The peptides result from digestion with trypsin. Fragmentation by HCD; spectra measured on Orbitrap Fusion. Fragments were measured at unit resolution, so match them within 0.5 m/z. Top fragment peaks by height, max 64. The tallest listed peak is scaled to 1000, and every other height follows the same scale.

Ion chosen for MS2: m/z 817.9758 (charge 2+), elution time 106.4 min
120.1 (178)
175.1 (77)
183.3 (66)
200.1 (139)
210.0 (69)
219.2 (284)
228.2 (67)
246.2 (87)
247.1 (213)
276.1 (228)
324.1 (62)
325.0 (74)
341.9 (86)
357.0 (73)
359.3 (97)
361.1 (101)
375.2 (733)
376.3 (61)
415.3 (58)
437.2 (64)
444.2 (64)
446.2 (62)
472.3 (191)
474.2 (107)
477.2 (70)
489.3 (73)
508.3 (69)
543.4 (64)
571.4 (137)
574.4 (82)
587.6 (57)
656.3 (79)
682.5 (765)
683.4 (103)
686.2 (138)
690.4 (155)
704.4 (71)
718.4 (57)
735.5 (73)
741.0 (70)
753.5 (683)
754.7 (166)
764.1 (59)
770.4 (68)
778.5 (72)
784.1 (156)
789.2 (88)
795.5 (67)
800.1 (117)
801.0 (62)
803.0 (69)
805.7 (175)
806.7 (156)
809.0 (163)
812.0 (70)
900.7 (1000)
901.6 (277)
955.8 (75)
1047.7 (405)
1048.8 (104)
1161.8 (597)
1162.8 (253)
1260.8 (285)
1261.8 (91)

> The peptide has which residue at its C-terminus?
It is arginine (R).

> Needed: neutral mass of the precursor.
Evaluating 2 × (m/z − 1.00728) gives 1633.937 Da.

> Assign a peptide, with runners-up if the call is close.
VFQVNFFAPILLAR
Certainty: near certain, 99%
Next best: none found

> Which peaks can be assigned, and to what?
120.1 (immonium F) | 175.1 (y1) | 219.2 (a2) | 228.2 (y2-H2O) | 246.2 (y2) | 247.1 (b2) | 359.3 (y3) | 375.2 (b3) | 376.3 (b3 M+1) | 446.2 (a4) | 472.3 (y4) | 474.2 (b4) | 571.4 (b5-NH3) | 682.5 (y6) | 683.4 (y6 M+1) | 718.4 (b6-NH3) | 753.5 (y7) | 754.7 (y7 M+1) | 809.0 (parent-H2O 2+) | 900.7 (y8) | 901.6 (y8 M+1) | 1047.7 (y9) | 1048.8 (y9 M+1) | 1161.8 (y10) | 1162.8 (y10 M+1) | 1260.8 (y11) | 1261.8 (y11 M+1)

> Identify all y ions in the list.
y1, y2, y3, y4, y6, y7, y8, y9, y10 and y11.

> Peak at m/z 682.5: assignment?
Ion: y6. m/z: 682.5. Corresponds to the last 6 residues (PILLAR), charge 1+.

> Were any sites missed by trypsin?
No, none.

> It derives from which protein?
Short-chain dehydrogenase/reductase SDR (fixR, A0A2N9AK72), residues 117 to 130 (not unique: other genes encoding it, 1).